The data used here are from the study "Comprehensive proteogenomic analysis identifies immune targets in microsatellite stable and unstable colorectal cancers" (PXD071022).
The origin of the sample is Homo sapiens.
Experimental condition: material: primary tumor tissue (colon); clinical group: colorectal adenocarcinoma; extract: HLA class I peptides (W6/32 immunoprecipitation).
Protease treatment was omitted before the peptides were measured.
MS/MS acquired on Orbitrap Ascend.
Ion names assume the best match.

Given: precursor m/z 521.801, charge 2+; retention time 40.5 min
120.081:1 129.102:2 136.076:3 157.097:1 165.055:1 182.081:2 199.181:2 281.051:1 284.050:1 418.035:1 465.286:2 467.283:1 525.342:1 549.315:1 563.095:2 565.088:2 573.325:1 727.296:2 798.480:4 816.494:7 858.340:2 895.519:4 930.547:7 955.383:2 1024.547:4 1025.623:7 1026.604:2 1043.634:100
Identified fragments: 120.081 [immonium F]; 549.315 [b5-H2O+]; 573.325 [y5+]; 798.480 [y7+]; 895.519 [y8+]
Ranked matches:
1. FPPKPKDTL (prob. 0.90)
Formula: C50H79N11O13; Calculated monoisotopic mass: 1041.5859 Da; Cleavages seen: 3 of 8; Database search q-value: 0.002; Residues the ladder does not order: P3-K4, P5-L9